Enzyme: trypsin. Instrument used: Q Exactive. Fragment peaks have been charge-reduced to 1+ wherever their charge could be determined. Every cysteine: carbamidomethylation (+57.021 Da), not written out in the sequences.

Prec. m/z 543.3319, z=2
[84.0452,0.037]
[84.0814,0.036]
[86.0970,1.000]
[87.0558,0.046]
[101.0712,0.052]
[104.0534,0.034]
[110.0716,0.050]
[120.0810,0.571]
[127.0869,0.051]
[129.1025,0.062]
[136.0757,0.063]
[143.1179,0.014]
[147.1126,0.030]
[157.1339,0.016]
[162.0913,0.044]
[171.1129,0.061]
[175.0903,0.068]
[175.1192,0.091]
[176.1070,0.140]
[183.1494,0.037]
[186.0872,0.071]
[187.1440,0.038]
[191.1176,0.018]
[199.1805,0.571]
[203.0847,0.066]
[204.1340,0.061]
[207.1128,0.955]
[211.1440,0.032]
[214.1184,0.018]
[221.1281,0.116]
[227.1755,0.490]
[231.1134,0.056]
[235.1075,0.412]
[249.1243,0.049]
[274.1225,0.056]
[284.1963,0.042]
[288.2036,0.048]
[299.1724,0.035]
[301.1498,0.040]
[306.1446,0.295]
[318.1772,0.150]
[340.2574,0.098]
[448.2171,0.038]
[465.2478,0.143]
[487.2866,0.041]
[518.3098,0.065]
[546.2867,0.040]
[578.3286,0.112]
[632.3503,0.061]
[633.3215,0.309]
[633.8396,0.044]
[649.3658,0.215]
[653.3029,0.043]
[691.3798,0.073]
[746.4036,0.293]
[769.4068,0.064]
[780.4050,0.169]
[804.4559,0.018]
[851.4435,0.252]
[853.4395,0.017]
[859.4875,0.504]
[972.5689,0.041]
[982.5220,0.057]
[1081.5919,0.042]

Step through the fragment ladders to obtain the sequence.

Taking the precursor at m/z 543.3319 with its charge of 2+, we get a neutral mass of 1084.649 Da.

y ions, from the C-terminus, starting at water plus a proton (19.018):
y1 175.1192: +156.1014 = R
y2 288.2036: +113.0844 = L/I
y4 546.2867: +258.0831 = a gap consistent with E + E
y5 633.3215: +87.0348 = S
y6 746.4036: +113.0821 = L/I
y7 859.4875: +113.0839 = L/I
y8 972.5689: +113.0814 = L/I
MH+ exceeds the last y ion by 113.09, corresponding to L/I

The b series is read from the N-terminus and starts from a proton (1.007):
b2 227.1755: +226.1682 = a gap consistent with L/I + L/I
b3 340.2574: +113.0819 = L/I

The steps fix LLLLS(258.0831 Da)LR, where a mass stands for residues that they leave open. Any L could be I.

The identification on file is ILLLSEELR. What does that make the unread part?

- EE: calculated 258.085, observed 258.0831
The peptide's calculated mass is 1084.649 Da.

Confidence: secure
Annotation: {"imm(E-H2O)": 84.0452, "imm(L/I)": 86.0970, "y1": 175.1192, "a2": 199.1805, "b2": 227.1755, "y2": 288.2036, "b3": 340.2574, "y4": 546.2867, "y5": 633.3215, "y6": 746.4036, "y7": 859.4875, "y8": 972.5689}